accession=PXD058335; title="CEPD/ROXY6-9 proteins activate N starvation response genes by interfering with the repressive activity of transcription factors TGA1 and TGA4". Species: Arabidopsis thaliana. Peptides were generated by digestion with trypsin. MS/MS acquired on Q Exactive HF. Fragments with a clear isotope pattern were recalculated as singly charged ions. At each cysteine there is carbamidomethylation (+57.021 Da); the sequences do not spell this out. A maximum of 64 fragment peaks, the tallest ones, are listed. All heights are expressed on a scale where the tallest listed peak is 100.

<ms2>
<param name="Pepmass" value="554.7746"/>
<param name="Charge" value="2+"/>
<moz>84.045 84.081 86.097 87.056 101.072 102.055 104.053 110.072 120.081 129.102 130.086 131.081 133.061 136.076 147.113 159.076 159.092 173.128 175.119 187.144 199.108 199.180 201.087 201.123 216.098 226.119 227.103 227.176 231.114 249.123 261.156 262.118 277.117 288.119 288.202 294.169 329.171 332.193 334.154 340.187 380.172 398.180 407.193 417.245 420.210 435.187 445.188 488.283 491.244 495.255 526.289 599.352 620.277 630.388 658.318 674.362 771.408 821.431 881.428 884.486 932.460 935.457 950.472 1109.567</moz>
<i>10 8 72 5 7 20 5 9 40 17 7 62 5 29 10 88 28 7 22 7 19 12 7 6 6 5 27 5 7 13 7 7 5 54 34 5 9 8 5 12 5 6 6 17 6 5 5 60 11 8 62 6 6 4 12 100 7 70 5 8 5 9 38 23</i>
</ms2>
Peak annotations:
* 175.119 = y1 +R
* 288.202 = y2 +L
* 417.245 = y3 +E
* 488.283 = y4 +A
* 674.362 = y5 +W
* 821.431 = y6 +F
* 950.472 = y7 +E
* 159.076 = b2 +SA
* 288.119 = b3 +E
* 435.187 = b4 +F
* 329.171 = y5-NH3^2+
* 932.460 = y7-H2O
* 131.081 = a2
* 407.193 = a4
* 201.087 = internal AE
* 249.123 = internal EF-CO
* 277.117 = internal EF
* 334.154 = internal FW
* 84.045 = imm(E-H2O)
* 86.097 = imm(L/I)
* 102.055 = imm(E)
* 120.081 = imm(F)
* 159.092 = imm(W)
Top candidate: SAEFWAELR
Confidence: very strong
PTMs: none; Formula: C51H73N13O15; Monoisotopic mass: 1107.5349 Da; Precursor error: -0.2 ppm; Bond coverage: 7 of 8; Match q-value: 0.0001; Order taken from the database: S1-A2